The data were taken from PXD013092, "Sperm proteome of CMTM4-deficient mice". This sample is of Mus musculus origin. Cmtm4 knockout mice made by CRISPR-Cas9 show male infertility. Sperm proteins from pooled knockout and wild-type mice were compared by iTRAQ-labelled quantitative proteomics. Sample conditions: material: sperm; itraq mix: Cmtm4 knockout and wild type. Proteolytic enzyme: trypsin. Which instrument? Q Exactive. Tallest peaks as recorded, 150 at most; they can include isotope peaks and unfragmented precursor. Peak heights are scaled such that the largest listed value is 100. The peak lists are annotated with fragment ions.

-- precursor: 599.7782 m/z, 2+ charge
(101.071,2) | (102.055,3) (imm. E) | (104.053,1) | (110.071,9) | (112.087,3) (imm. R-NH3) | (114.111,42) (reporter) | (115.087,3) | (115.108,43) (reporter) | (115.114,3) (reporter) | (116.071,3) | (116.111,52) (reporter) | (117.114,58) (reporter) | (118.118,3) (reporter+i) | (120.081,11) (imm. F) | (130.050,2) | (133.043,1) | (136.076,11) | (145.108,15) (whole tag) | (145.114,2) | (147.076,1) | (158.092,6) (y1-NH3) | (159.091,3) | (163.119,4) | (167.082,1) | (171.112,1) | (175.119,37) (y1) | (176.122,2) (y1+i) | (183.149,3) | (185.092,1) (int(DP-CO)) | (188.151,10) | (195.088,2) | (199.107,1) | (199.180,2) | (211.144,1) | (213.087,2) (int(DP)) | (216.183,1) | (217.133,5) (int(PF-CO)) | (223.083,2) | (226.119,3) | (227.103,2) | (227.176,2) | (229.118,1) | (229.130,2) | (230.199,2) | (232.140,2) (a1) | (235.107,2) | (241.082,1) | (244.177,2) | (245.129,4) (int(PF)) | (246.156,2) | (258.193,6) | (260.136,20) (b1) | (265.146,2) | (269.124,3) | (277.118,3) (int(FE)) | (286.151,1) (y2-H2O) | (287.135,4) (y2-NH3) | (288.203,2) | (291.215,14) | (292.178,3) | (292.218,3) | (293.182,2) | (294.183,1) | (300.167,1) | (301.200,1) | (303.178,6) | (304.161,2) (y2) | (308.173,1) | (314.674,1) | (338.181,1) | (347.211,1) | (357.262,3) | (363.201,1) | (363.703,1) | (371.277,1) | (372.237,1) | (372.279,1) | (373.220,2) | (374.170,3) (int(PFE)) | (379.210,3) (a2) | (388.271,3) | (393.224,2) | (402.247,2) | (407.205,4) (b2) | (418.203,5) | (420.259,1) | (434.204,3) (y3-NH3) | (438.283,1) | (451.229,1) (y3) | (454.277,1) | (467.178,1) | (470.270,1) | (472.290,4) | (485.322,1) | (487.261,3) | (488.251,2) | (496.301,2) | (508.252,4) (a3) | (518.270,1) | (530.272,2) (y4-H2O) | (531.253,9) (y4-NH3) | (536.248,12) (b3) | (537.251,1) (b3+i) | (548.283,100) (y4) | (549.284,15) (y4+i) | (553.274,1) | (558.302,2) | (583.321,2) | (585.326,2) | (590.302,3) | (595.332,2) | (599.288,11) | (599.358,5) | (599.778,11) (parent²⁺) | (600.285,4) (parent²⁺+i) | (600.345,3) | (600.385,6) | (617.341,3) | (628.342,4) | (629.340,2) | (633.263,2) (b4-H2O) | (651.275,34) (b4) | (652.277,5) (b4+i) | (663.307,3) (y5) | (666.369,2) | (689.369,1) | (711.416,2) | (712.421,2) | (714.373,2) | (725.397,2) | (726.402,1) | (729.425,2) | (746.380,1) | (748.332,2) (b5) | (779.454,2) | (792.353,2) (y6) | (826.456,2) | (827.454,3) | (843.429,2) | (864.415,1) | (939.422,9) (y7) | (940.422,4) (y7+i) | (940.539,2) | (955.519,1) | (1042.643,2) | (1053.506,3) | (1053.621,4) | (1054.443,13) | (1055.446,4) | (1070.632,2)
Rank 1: [+144.1021]-DFEDPFER (prob. 0.99)
Theoretical neutral mass: 1197.5424 Da
Precursor error: -0.5 ppm
Share of listed intensity explained: 66%
Cleavages seen: 7 of 7
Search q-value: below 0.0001
Protein: Spermatogenesis-associated protein 6 (Spata6, Q3U6K5)
Residues: 312-319
Neutral mass: 1197.542 Da